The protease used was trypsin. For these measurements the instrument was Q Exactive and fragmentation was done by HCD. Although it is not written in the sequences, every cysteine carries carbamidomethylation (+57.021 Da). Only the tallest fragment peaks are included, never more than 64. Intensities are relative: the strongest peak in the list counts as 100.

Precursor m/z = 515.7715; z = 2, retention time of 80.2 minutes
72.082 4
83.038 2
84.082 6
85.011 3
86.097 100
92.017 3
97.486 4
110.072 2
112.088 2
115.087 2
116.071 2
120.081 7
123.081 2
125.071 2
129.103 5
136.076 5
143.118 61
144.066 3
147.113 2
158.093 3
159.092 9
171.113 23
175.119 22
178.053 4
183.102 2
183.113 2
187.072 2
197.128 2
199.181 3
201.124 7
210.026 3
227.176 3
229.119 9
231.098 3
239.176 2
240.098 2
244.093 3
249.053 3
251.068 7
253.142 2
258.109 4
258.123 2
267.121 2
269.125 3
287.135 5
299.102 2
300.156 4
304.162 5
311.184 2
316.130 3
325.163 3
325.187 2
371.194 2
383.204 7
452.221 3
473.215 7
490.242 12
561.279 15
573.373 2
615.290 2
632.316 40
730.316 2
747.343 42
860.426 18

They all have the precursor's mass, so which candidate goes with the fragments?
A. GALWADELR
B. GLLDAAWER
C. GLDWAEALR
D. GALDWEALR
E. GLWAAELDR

Candidate B. Matched fragment ions of the b and y series: 1 for A, 8 for B, 3 for C, 1 for D and 3 for E.

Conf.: 99%
Peak annotations:
| m/z | ion |
|---|---|
| 86.097 | imm L/I |
| 112.088 | imm R-NH3 |
| 143.118 | a2 |
| 158.093 | y1-NH3 |
| 159.092 | imm W |
| 171.113 | b2 |
| 175.119 | y1 |
| 187.072 | int DA |
| 199.181 | int LL-CO |
| 201.124 | int LD-CO |
| 227.176 | int LL |
| 229.119 | int LD |
| 258.109 | int DAA |
| 258.123 | int AW |
| 287.135 | y2-NH3 |
| 300.156 | int LDA |
| 304.162 | y2 |
| 316.130 | int WE |
| 371.194 | int LDAA |
| 473.215 | y3-NH3 |
| 490.242 | y3 |
| 561.279 | y4 |
| 615.290 | y5-NH3 |
| 632.316 | y5 |
| 730.316 | y6-NH3 |
| 747.343 | y6 |
| 860.426 | y7 |